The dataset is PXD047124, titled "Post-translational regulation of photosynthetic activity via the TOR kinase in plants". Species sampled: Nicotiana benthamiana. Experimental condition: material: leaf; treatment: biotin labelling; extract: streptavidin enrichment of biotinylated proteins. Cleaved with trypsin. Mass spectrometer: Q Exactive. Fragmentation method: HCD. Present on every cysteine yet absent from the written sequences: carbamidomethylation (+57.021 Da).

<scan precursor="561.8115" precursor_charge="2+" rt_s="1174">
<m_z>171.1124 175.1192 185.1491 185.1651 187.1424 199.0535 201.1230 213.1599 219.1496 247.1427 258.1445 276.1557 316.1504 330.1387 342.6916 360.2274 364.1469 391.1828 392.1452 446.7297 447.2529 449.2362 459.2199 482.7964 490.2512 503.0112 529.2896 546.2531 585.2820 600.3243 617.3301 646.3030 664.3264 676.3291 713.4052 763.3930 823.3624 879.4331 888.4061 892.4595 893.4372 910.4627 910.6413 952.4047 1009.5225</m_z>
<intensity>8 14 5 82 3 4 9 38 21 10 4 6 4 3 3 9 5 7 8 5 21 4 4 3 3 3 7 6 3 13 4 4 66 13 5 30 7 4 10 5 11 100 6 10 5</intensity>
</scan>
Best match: LVFVTNNSTK (0.99)
Formula: C50H83N13O16
Monoisotopic mass: 1121.6081 Da
Precursor error: +0.3 ppm
Explained intensity: 68%
Backbone bonds with an ion: 5 of 9
Neutral mass: 1121.608 Da
Order not shown by the fragments: T5-N6, N7-K10
Peaks accounted for:
ion	m/z
a2	185.1651
internal VT	201.1230
b2	213.1599
internal VF-28	219.1496
internal VF	247.1427
internal TNN	330.1387
b3	360.2274
y8-18(2+)	446.7297
y4	449.2362
y5-17	546.2531
y6	664.3264
y7	763.3930
y8-18	892.4595
y8-17	893.4372
y8	910.4627
y9	1009.5225